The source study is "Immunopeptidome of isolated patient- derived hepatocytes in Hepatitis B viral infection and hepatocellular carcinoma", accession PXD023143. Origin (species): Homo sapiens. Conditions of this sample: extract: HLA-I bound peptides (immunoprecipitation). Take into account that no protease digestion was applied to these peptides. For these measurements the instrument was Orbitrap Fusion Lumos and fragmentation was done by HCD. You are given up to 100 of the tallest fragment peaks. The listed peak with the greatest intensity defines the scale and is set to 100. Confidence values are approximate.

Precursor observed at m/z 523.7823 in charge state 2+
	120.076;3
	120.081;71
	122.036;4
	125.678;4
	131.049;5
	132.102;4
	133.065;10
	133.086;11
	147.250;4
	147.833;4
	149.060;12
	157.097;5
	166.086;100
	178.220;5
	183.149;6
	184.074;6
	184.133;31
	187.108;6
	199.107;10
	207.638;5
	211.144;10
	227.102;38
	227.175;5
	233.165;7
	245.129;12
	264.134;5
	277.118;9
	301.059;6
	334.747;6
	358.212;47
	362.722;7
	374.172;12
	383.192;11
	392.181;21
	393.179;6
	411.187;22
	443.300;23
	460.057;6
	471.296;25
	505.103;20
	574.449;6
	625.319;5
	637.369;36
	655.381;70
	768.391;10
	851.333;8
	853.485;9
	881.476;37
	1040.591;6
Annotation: 120.081 (immonium F); 166.086 (y(1)); 183.149 (a(2)); 199.107 (int(PE-CO)); 211.144 (b(2)); 227.102 (int(PE)); 245.129 (int(PF)); 277.118 (y(2)-H2O); 358.212 (b(3)); 374.172 (y(3)-H2O); 392.181 (y(3)); 411.187 (int(PSPE)); 443.300 (a(4)); 471.296 (b(4)); 637.369 (b(6)-H2O); 655.381 (b(6)); 853.485 (a(8)); 881.476 (b(8))
Potential peptides:
  LPFLPSPEF | 0.98
Modifications: none
Error: +1.5 ppm
Intensity explained: 70%
Cleavages seen: 5 of 8
Precursor neutral mass: 1045.550 Da